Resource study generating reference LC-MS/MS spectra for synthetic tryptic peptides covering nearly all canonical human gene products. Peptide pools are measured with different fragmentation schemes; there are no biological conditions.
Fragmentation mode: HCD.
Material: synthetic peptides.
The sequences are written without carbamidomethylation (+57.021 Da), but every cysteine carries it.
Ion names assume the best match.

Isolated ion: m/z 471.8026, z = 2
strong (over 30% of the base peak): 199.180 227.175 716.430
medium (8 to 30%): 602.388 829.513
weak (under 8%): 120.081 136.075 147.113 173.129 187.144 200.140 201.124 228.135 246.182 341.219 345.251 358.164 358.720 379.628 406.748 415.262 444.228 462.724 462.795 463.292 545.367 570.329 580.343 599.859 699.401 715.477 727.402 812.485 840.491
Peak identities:
147.11 → y1
173.13 → internal-SI-CO
199.18 → a2
200.14 → internal-LN-CO
201.12 → internal-SI
227.18 → b2
228.14 → internal-LN
246.18 → y2
341.22 → b3
345.25 → y3
358.72 → y7 2+
406.75 → y8-NH3 2+
415.26 → y8 2+
462.80 → parent-H2O 2+
463.29 → parent-NH3 2+
545.37 → y5
580.34 → b6-H2O
602.39 → y6
699.40 → y7-NH3
716.43 → y7
812.49 → y8-NH3
829.51 → y8
Candidates:
1. LLNGSIVVK - 0.99
Modifications: none
Theoretical neutral mass: 941.5910 Da
Precursor error: -0.3 ppm
Matched intensity: 92%
Bond coverage: 7 of 8
Order not fixed by the main ion series: S5-I6